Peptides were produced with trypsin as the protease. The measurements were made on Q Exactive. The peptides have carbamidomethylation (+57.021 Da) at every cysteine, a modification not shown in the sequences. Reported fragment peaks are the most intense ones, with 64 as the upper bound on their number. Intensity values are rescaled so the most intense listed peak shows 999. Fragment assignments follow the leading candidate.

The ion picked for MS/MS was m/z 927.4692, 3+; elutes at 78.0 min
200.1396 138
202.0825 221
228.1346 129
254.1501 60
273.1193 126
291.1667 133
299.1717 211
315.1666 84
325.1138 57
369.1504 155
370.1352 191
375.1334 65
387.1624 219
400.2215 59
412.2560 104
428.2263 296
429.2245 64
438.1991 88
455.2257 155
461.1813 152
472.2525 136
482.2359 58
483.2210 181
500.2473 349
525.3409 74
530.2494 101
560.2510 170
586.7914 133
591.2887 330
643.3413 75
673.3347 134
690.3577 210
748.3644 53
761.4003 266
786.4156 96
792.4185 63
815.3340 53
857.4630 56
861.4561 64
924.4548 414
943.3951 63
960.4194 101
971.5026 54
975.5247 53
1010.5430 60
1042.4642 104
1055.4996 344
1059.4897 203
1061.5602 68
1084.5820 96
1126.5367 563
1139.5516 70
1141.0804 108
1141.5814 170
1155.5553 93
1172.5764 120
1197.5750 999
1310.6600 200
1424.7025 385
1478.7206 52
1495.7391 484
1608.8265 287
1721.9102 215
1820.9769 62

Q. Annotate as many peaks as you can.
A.
291.17	y3
428.23	y4
591.29	y5
690.36	y6
761.40	y7
924.45	y8
1055.50	y9
1126.54	y10
1197.58	y11
1310.66	y12
1424.70	y13
1495.74	y14
1608.83	y15
1721.91	y16
861.46	y16(2+)
1820.98	y17
1010.54	y19(2+)
1141.08	y21(2+)
273.12	b3
387.16	b4
500.25	b5
960.42	b9
1059.49	b10
1172.58	b11
673.33	y6-NH3
1478.72	y14-NH3
369.15	b4-H2O
370.14	b4-NH3
482.24	b5-H2O
483.22	b5-NH3
815.33	b8-NH3
943.40	b9-NH3
1042.46	b10-NH3
1155.56	b11-NH3
472.25	a5
200.14	int. NI-CO
202.08	int. NS
228.13	int. NI
299.17	int. AQV
315.17	int. SNI
400.22	int. TAQV
412.26	int. AQVL
461.18	int. CTAQ
429.22	y4 13C
1141.58	y21(2+) 13C

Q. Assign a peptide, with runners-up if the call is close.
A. ANSNICTAQVLLANIAAMYAVYHGSK
Confidence: almost certain

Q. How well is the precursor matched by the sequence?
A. The mass error is +2.6 ppm, as the calculated m/z is 927.4668.